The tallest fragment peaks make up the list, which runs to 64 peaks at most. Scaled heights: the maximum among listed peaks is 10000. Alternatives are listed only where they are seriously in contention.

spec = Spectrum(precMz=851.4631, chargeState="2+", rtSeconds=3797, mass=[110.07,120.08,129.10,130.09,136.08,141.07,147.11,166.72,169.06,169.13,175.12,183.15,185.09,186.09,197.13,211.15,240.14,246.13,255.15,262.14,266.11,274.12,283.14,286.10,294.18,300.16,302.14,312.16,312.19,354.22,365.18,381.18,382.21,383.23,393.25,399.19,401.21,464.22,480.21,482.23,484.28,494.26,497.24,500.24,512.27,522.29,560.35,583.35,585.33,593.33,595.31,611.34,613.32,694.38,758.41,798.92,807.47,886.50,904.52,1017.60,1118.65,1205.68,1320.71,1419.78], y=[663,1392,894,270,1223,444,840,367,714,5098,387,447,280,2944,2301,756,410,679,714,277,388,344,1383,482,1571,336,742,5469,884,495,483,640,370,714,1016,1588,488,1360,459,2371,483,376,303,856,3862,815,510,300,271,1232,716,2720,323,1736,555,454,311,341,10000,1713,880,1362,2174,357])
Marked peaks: [(147.11, "y1 +K"), (294.18, "y2 +F"), (393.25, "y3 +V"), (522.29, "y4 +E"), (593.33, "y5 +A"), (694.38, "y6 +T"), (807.47, "y7 +I"), (904.52, "y8 +P"), (1017.60, "y9 +I"), (1118.65, "y10 +T"), (1205.68, "y11 +S"), (1320.71, "y12 +N[Deamidated]"), (1419.78, "y13 +V"), (186.09, "b2 +AN"), (283.14, "b3 +P"), (382.21, "b4 +V"), (497.24, "b5 +N[Deamidated]"), (129.10, "y1-H2O"), (130.09, "y1-NH3"), (886.50, "y8-H2O"), (169.06, "b2-NH3"), (266.11, "b3-NH3"), (365.18, "b4-NH3"), (480.21, "b5-NH3"), (255.15, "a3"), (354.22, "a4"), (169.13, "internal-PV-CO"), (183.15, "internal-IP-CO"), (197.13, "internal-PV"), (211.15, "internal-IP"), (300.16, "internal-AEV"), (302.14, "internal-VN[Deamidated]S"), (312.16, "internal-PVN[Deamidated]"), (312.19, "internal-TIP"), (383.23, "internal-PITA"), (399.19, "internal-PVN[Deamidated]S"), (401.21, "internal-TAEV"), (500.24, "internal-PVN[Deamidated]ST"), (512.27, "internal-PITAE"), (611.34, "internal-PITAEV"), (613.32, "internal-PVN[Deamidated]STI"), (120.08, "immonium F")]
Call: ANPVN[Deamidated]STIPITAEVFK
Match confidence: 0.99
PTMs: deamidation on N5
Monoisotopic mass: 1700.8985 Da
Precursor mass error: +7.7 ppm
Precursor neutral mass: 1700.912 Da

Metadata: This one is from Homo sapiens. Sample conditions: clinical group: histologically normal; time: adult; material: heart; extract: basic reversed-phase peptide fractionation; method: basic reversed-phase fractionation, LTQ Orbitrap Velos; fraction: 22. Fragmentation = HCD.